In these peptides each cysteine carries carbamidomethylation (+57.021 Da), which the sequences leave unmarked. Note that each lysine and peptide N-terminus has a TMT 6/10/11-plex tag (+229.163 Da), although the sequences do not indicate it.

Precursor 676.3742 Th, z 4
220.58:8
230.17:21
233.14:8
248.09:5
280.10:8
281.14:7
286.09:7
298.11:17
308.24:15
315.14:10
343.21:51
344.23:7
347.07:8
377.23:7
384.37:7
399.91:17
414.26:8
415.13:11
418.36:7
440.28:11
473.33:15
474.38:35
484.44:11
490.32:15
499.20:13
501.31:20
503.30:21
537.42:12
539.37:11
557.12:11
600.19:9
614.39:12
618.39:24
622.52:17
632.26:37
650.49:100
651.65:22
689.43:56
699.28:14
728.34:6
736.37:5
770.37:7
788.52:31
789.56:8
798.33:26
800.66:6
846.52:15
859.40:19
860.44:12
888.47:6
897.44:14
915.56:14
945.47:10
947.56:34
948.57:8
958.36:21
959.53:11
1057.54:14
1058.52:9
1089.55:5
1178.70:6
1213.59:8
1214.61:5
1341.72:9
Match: LPPLPVTPGMEGAGVVVAVGEGVGDR, 0.99
Formula: C117[13C]4H201N30[15N]O36S | Monoisotopic mass: 2701.4676 Da | Intensity explained: 56% | Backbone bonds with an ion: 15 of 25 | From protein: Synaptic vesicle membrane protein VAT-1 homolog (Vat1, Q62465) | Position in protein: 116-141 | Protein's organism: Mus musculus | Order taken from the database: P5-V6, P8-E11, G12-A13, G14-V15, G22-V23, G24-R26
Peak identities: 650.49 -> b4 | 689.43 -> y7 | 343.21 -> b1 | 632.26 -> y6 | 474.38 -> b7++ | 947.56 -> b7 | 788.52 -> y8 | 651.65 -> b4 M+1 | 503.30 -> y5 | 958.36 -> y10 or b18++ | 859.40 -> y9 | 846.52 -> b6 | 1057.54 -> y11 | 537.42 -> b3 | 860.44 -> y9 M+1 | 440.28 -> b2 | 315.14 -> a1 | 1341.72 -> y15 | 1058.52 -> y11 M+1 | 347.07 -> y3 | 789.56 -> y8 M+1 | 1213.59 -> y13 | 948.57 -> b7 M+1 | 770.37 -> y8-H2O | 1178.70 -> b23++

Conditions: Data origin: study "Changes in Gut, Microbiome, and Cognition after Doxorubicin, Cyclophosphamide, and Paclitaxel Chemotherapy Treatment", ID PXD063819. The sample originates from Mus musculus. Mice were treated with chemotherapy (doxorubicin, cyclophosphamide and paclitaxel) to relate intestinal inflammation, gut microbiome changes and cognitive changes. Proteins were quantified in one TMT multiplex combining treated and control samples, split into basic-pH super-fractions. Proteolytic enzyme: trypsin. Instrument used: Orbitrap Eclipse. Low-resolution MS/MS; allow 0.5 m/z on fragment masses.